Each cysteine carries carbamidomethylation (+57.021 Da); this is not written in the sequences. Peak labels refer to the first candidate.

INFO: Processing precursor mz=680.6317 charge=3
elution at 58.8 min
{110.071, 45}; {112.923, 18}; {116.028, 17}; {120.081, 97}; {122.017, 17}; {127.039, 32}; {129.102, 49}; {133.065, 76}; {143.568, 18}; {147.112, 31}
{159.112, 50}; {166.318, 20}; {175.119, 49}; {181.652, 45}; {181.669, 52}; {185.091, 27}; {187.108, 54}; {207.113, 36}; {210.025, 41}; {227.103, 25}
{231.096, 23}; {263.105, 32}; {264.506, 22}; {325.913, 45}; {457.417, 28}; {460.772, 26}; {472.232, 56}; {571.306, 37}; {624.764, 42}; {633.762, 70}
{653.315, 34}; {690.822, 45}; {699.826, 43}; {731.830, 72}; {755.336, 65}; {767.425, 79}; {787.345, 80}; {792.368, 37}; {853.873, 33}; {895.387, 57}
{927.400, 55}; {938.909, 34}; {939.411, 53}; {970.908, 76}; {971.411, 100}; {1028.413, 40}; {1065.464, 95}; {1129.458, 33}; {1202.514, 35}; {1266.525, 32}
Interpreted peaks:
| m/z | ion |
|---|---|
| 110.071 | imm(H) |
| 120.081 | imm(F) |
| 159.112 | a2 |
| 175.119 | y1 |
| 187.108 | b2 |
| 227.103 | int(EP) |
| 263.105 | int(FD) |
| 624.764 | y12-18(2+) |
| 633.762 | y12(2+) |
| 699.826 | y14-64(2+) |
| 731.830 | y14(2+) |
| 787.345 | y15-18(2+) |
| 792.368 | y8-64 |
| 853.873 | y16(2+) |
| 927.400 | y17(2+) |
| 938.909 | y18-64(2+) |
| 939.411 | y18-64(2+) iso1 |
| 970.908 | y18(2+) |
| 971.411 | y18(2+) iso1 |
| 1028.413 | y10 |
| 1065.464 | y11-64 |
| 1129.458 | y11 |
| 1266.525 | y12 |
Candidates, best first:
#1 VSFDEPVHTGDTTGM(ox)GSMR (medium)
#2 VSFDEPVHTGDTTGMGSM(ox)R (very low)
The doubt is over which residue is modified.

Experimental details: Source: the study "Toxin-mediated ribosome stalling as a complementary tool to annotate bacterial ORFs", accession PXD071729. Origin (species): Mycobacterium tuberculosis H37Rv. Digestion of the proteins employed trypsin. The mass spectrometer was Orbitrap Eclipse.